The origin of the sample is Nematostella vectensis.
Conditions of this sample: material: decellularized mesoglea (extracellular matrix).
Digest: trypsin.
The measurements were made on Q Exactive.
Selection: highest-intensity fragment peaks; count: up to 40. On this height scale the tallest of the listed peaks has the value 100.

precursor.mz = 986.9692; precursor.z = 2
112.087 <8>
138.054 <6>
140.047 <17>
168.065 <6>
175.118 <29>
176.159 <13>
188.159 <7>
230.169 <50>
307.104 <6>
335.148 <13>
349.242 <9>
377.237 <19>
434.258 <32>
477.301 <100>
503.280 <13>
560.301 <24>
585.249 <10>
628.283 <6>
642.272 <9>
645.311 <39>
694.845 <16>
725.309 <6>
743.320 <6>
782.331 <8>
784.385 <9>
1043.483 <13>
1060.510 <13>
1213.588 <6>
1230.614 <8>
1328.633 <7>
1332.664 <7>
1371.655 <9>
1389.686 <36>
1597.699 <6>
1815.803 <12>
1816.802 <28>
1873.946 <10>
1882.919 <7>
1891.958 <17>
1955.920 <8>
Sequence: [+229.1629]-FGC[+47.9847]GTGIC[+57.0215]VRPNVC[+57.0215]R, probability 90%
Formula: C77[13C]4H134N25[15N]O25S3
Calculated mass: 1971.9280 Da
Precursor error: -2.1 ppm
Share of listed intensity explained: 50%
Order taken from the database: G6-I7, C8-R10, P11-V13
Fragment ions: imm. R-NH3 112.09 | y1 175.12 | whole tag 230.17 | y2 335.15 | a1 349.24 | b1 377.24 | b2 434.26 | b3 585.25 | y5-NH3 628.28 | b4 642.27 | y5 645.31 | y12++ 694.85 | b5-H2O 725.31 | b5 743.32 | b6-H2O 782.33 | y6-NH3 784.39 | y8-NH3 1043.48 | y8 1060.51 | y10-NH3 1213.59 | y10 1230.61 | b10 1328.63 | y12-NH3 1371.66